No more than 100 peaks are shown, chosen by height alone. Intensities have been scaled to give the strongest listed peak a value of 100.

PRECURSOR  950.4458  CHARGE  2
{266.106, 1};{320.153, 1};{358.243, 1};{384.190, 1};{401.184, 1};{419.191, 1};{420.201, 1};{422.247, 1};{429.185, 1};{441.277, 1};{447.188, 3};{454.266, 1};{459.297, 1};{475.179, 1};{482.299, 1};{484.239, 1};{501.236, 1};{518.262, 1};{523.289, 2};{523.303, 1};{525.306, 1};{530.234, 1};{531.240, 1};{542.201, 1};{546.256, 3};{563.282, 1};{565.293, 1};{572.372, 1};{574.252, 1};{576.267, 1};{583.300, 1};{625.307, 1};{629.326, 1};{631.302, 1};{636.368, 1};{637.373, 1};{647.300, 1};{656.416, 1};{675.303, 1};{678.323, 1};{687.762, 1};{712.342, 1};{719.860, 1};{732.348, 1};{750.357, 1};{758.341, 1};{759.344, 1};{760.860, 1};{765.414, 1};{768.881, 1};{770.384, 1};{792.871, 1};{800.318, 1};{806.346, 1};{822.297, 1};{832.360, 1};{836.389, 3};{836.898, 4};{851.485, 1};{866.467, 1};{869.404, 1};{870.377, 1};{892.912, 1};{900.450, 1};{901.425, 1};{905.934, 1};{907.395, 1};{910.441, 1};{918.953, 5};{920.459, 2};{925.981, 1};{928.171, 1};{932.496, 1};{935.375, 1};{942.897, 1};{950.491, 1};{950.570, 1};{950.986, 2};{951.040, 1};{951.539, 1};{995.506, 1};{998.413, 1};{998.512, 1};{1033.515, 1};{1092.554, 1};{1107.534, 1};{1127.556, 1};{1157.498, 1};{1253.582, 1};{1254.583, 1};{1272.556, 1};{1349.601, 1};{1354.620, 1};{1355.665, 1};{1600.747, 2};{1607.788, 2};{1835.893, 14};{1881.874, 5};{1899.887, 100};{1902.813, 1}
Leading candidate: VEAM[Oxidation]VTEEETEITM[Oxidation]KK [fairly high, 90%]
Mods: oxidation on M4 and oxidation on M14 | Monoisotopic mass: 1898.8853 Da | Precursor error: -4.3 ppm | Matched intensity: 66% | Backbone bonds with an ion: 10 of 15 | Precursor neutral mass: 1898.877 Da
Interpreted peaks: y3-CH4SO = 358.243, a4 = 419.191, b4 = 447.188, a5 = 518.262, y4 = 523.289, b5 = 546.256, y5-CH4SO = 572.372, y5 = 636.368, y5 M+1 = 637.373, b6 = 647.300, b7-CH4SO = 712.342, b7-H2O = 758.341, b7-H2O M+1 = 759.344, y6 = 765.414, y14^2 = 836.389, y14^2 M+1 = 836.898, y7 = 866.467, y8 = 995.506, y10 = 1253.582, y10 M+1 = 1254.583, y13 = 1600.747, precursor = 1899.887

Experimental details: Digest: trypsin. Instrument | timsTOF Pro.